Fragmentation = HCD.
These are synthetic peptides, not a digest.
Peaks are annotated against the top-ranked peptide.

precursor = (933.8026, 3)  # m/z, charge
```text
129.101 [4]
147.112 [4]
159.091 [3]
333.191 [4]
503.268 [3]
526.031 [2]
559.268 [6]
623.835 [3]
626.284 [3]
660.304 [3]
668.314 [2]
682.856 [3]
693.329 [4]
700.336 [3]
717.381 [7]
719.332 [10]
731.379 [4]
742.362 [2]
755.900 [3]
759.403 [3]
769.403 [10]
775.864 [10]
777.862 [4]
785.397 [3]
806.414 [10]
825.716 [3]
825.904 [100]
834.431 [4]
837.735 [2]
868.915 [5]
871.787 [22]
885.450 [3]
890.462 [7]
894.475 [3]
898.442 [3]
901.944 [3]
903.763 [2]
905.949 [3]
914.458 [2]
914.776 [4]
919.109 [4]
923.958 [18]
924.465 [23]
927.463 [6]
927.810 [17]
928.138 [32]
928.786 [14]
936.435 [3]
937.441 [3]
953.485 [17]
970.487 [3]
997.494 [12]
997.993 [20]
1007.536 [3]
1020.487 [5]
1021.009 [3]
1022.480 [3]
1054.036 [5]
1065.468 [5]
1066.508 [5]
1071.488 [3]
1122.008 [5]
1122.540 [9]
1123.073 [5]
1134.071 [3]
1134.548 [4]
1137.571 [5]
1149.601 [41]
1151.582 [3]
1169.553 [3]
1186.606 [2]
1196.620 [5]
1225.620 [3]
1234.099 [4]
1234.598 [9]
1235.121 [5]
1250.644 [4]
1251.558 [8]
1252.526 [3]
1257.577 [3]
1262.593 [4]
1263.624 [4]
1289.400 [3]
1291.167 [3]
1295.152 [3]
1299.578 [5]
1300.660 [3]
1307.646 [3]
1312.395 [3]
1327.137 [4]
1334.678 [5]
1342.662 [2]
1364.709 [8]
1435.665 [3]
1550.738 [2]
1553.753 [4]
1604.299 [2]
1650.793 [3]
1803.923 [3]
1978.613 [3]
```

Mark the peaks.
y14^2 825.904; b10 1149.601; prec-NH3^3 928.138; y16^2 isotope 924.465; y17^2 isotope 997.993; y16^2 923.958; b8 953.485; prec-H2O^3 927.810; y17^2 997.494; b14^2 769.403; b7 806.414; b22^2 isotope 1234.598; b16^2 890.462; y8 1020.487; y18^2 1054.036; y10 1262.593; b6 693.329; y13 1553.753; y21^2 1250.644; b23^2 1327.137; y2 333.191; b22^2 1234.099; y1-H2O 129.101; y1 147.112; y14 1650.793; b18^2 1021.009; b20^2 1134.071; imm(W) 159.091; y6 759.403; b11^2 623.835; b17^2 970.487; y11^2 700.336; y20^2 1186.606

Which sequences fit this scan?
ADLQQHLFPVPPGHLEC[Carbamidomethyl]TPESLWK
Certainty: 0.99

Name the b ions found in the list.
b6, b7, b8, b10, b11, b14, b16, b17, b18, b20, b22 and b23.

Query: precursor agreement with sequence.
The error is +0.3 ppm relative to the theoretical m/z of 933.8023.

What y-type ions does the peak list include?
y1, y2, y6, y8, y10, y11, y13, y14, y16, y17, y18, y20 and y21.